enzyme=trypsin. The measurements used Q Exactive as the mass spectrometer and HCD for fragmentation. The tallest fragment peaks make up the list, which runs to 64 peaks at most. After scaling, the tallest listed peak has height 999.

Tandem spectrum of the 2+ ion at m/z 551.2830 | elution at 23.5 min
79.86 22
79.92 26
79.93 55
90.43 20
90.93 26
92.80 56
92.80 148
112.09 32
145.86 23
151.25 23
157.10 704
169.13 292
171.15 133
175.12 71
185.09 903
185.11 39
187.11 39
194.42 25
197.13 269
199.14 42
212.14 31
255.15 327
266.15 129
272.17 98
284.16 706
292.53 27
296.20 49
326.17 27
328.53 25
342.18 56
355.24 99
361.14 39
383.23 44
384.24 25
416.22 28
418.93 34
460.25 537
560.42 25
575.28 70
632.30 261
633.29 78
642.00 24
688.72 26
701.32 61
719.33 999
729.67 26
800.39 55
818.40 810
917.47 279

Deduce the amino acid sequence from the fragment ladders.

The precursor's neutral mass is 1100.551 Da, given m/z 551.2830 and charge 2+.

The y ions, taken from the C-terminus, build up from water plus a proton (19.018):
y1 175.12: +156.10 = R
y2 272.17: +97.05 = P
y4 460.25: +188.08 = a gap that may be G + M, or S + T (this step gives no order)
y5 575.28: +115.03 = D
y6 632.30: +57.02 = G
y7 719.33: +87.03 = S
y8 818.40: +99.07 = V
y9 917.47: +99.07 = V
Remainder from the last y ion to MH+: 184.09 = a gap that may be P + S (this step gives no order)

We read the b series from the N-terminus, starting from a proton (1.007):
b2 185.09: +184.08 = a gap that may be P + S (this step gives no order)
b3 284.16: +99.07 = V
b4 383.23: +99.07 = V

Putting the steps together: [184.08 Da]VVSGD[188.08 Da]PR. This is not a full sequence.

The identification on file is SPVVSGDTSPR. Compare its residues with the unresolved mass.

184.08 Da is SP, whose residues add up to 184.085.
188.08 Da is TS, whose residues add up to 188.080.
Calculated mass 1100.546 Da; observed 1100.551 Da.

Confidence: very strong
Annotated peaks:
mz,ion
112.09,imm. R-NH3
157.10,a2
169.13,internal PV-CO
171.15,internal VV-CO
175.12,y1
185.09,b2
187.11,internal VS
197.13,internal PV
199.14,internal VV
255.15,y2-NH3
266.15,b3-H2O
272.17,y2
284.16,b3
296.20,internal PVV
342.18,y3-NH3
355.24,a4
361.14,internal SGDT
383.23,b4
460.25,y4
575.28,y5
632.30,y6
701.32,y7-H2O
719.33,y7
800.39,y8-H2O
818.40,y8
917.47,y9